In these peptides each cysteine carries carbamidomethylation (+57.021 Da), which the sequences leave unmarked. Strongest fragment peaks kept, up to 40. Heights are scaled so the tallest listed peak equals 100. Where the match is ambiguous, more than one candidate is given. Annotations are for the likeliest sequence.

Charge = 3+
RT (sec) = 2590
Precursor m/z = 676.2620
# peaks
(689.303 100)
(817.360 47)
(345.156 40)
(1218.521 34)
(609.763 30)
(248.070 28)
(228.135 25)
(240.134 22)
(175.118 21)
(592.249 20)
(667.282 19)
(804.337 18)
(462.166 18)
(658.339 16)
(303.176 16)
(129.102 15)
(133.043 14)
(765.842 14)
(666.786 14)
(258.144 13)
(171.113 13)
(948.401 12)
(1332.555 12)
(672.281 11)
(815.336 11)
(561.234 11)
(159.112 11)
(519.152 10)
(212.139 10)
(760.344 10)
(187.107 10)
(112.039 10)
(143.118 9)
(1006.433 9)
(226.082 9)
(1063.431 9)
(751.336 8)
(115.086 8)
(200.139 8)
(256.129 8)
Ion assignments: 133.043 is immonium C(cam); 175.118 is y1; 248.070 is b2; 303.176 is y2; 345.156 is y5^2; 462.166 is b4; 519.152 is NECD internal; 561.234 is b5; 592.249 is y4; 672.281 is y5-NH3; 689.303 is y5; 760.344 is y6; 817.360 is y7; 948.401 is y8; 1063.431 is y9
Top candidate: SCVDVNECDMGAPCEQR
Estimated probability: 99%
Lower-ranked matches: none found
Modifications: only the fixed ones; Share of listed intensity explained: 51%; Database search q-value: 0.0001

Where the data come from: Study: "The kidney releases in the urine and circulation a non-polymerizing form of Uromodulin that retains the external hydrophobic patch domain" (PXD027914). The sample was obtained from Homo sapiens. Sample conditions: material: urine; method: Orbitrap Exploris 480, FAIMS 3 compensation voltages, 180 min gradient. Peptides were produced with trypsin as the protease. The spectra were recorded with HCD fragmentation.